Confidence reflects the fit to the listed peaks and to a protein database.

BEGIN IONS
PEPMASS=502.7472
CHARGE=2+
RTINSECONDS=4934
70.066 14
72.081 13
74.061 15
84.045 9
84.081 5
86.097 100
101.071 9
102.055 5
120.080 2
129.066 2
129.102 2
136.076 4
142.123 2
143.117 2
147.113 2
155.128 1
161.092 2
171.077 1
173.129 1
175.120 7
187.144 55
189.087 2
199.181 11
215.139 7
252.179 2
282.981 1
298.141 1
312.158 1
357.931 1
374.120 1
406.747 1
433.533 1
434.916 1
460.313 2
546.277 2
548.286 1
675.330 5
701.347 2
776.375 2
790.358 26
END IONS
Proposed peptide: TIDEELER - toss-up
Observed mass: 1003.480 Da
Ions assigned:
175.120 y1 +R
675.330 y5
790.358 y6 +D
215.139 b2 +TI
312.158 b3-H2O
74.061 a1
187.144 a2
374.120 int DEE
84.045 E-H2O immonium
86.097 L/I immonium
102.055 E immonium

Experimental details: Sample origin: Homo sapiens. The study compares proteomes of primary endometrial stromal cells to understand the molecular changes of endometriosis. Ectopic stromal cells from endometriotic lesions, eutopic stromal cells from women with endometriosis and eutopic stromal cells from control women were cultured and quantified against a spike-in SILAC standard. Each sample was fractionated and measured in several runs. Sample conditions: method: SILAC spike-in standard, Q Exactive LC-MS/MS. Method used for fragmentation: HCD.